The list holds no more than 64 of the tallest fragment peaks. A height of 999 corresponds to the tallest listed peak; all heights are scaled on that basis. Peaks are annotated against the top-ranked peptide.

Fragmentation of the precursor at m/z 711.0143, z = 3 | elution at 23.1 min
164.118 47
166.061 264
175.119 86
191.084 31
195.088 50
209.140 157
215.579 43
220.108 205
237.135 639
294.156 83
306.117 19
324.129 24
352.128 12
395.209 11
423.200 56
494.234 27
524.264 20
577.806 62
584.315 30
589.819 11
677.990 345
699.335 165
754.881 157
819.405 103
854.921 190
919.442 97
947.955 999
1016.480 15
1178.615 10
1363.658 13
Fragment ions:
y1: 175.119
int. HG: 195.088
a2: 209.140
b2: 237.135
b3: 294.156
int. HGE-H2O: 306.117
int. HGE: 324.129
b4: 423.200
b5: 494.234
y10++: 577.806
y19+++: 677.990
y14++: 754.881
y15++: 819.405
y16++: 854.921
y17++: 919.442
y18++: 947.955
y19++: 1016.480
Potential peptides:
1. VHGEAEGAPEALGREHTSQR, 90%
Elemental formula: C87H139N31O32; Monoisotopic mass: 2130.0202 Da; Share of listed intensity explained: 78%; Protein: Transcription factor 7 (Tcf7, Q00417); Taxon: Mus musculus

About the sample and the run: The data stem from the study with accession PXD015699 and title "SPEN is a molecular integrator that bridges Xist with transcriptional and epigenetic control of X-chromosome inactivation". Species of origin: Mus musculus. Recorded for this sample: material: nuclear extract; extract: GFP-trap immunoprecipitate. Digestion was done with trypsin. MS instrument: Q Exactive HF-X | fragmentation: HCD.